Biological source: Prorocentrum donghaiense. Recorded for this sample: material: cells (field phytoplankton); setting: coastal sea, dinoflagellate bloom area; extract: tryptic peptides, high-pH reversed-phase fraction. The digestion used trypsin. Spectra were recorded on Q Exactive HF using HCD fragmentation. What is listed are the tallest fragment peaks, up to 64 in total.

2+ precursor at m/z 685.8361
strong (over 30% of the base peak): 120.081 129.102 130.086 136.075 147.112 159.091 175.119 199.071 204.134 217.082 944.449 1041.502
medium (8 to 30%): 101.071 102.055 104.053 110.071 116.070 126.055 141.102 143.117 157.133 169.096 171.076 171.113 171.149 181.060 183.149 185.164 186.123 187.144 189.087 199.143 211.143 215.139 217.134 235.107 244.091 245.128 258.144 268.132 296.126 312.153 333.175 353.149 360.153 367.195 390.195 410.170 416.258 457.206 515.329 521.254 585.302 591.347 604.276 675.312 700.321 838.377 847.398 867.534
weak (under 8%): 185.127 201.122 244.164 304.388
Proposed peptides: {"ESLPPFDFAYGK": "confident"}
Elemental formula: C66H91N13O19 | Calculated mass: 1369.6554 Da | Precursor error: +1.6 ppm | Explained intensity: 64% | Order taken from the database: E1-S2, F6-D7, F8-A9
Peak labels:
imm. F	120.081
y1-H2O	129.102
y9	1041.502
b2-H2O	199.071
y8	944.449
y1	147.112
imm. Y	136.075
y2	204.134
y1-NH3	130.086
b2	217.082
a1	102.055
int. PPFD	457.206
y7	847.398
int. PF-CO	217.134
y3	367.195
int. PPFDFA	675.312
int. FDF	410.170
int. PF	245.128
a2	189.087
int. LP-CO	183.149
y5	585.302
b3-H2O	312.153
int. PFD	360.153
y9++	521.254
int. AY	235.107
int. PPFDF	604.276
y2-H2O	186.123
int. LP	211.143
int. SL	201.122